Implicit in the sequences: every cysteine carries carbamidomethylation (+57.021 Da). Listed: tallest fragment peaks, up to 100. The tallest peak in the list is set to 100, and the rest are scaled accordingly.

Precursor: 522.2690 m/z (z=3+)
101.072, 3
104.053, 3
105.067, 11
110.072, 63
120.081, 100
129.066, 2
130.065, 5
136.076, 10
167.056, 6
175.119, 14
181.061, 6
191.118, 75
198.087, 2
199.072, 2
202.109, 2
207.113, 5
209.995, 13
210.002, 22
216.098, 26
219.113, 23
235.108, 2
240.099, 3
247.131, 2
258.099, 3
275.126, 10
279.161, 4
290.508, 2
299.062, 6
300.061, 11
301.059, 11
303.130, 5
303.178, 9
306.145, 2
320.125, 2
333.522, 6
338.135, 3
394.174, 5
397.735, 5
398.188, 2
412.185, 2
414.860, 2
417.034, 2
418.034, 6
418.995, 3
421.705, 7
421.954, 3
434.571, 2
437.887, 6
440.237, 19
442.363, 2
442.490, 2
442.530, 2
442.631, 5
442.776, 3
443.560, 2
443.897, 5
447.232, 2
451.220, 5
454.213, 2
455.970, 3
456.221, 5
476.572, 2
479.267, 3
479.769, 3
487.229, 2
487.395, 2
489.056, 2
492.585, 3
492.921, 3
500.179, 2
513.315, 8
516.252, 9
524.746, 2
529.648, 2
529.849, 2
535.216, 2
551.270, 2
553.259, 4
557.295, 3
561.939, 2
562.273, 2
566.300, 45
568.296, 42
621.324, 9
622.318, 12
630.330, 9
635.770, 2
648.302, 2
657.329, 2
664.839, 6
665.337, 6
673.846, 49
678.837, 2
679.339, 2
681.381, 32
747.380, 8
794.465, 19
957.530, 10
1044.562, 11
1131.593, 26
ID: AFSQSSYLIQHQR [confident, 99%]
Elemental formula: C69H105N21O21 | Calculated mass: 1563.7794 Da | Mass error: +3.7 ppm | Share of listed intensity explained: 71% | Backbone bonds with an ion: 12 of 12 | Neutral mass: 1563.785 Da
Annotated peaks:
m/z 101.072: immonium Q
m/z 110.072: immonium H
m/z 120.081: immonium F
m/z 136.076: immonium Y
m/z 175.119: y1
m/z 191.118: a2
m/z 198.087: SQ-H2O internal
m/z 207.113: FS-CO internal
m/z 216.098: SQ internal
m/z 219.113: b2
m/z 235.108: FS internal
m/z 303.130: SQS internal
m/z 303.178: y2
m/z 306.145: b3
m/z 320.125: SSY-H2O internal
m/z 338.135: SSY internal
m/z 397.735: y6^2+
m/z 440.237: y3
m/z 451.220: SSYL internal
m/z 479.267: y7^2+
m/z 479.769: y7^2+ isotope
m/z 551.270: y4-NH3
m/z 557.295: y9-H2O^2+
m/z 566.300: y9^2+
m/z 568.296: y4
m/z 621.324: y10-H2O^2+
m/z 630.330: y10^2+
m/z 664.839: y11-H2O^2+
m/z 665.337: y11-NH3^2+
m/z 673.846: y11^2+
m/z 681.381: y5
m/z 747.380: y12^2+
m/z 794.465: y6
m/z 957.530: y7
m/z 1044.562: y8
m/z 1131.593: y9

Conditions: Species: Homo sapiens. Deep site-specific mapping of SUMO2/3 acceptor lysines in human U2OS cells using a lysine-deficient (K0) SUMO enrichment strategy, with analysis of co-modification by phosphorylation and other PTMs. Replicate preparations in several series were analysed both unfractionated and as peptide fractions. The sample: strain: U2OS; material: cells; method: Q Exactive HF; fraction: F5. The proteins underwent trypsin digestion. These are HCD spectra.